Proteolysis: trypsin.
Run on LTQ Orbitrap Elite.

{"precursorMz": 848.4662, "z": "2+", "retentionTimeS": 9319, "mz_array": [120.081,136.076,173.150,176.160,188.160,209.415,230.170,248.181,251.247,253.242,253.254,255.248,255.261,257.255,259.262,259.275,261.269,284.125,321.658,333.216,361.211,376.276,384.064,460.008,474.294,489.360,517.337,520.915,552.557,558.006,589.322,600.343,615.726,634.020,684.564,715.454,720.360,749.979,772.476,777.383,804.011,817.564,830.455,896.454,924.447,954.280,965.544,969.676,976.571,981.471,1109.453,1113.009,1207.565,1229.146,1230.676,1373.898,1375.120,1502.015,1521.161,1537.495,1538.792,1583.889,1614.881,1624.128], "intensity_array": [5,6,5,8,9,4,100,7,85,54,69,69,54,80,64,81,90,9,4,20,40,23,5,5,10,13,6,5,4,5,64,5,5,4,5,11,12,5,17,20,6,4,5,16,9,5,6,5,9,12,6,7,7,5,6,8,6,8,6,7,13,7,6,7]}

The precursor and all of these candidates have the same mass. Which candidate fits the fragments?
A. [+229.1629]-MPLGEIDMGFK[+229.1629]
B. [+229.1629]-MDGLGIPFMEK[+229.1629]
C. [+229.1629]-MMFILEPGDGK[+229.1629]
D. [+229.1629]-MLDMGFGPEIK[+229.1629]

Answer: D ([+229.1629]-MLDMGFGPEIK[+229.1629]). The b and y ions that match come to 2 for A, 2 for B, 2 for C and 13 for D.

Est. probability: 99%
Ions assigned:
  120.08 imm(F)
  230.17 cleaved tag
  284.13 internal GPE
  333.22 a1
  361.21 b1
  376.28 y1
  474.29 b2
  489.36 y2
  589.32 b3
  715.45 y4
  720.36 b4
  772.48 y5
  777.38 b5
  896.45 a6
  924.45 b6
  976.57 y7
  981.47 b7
  1207.57 b9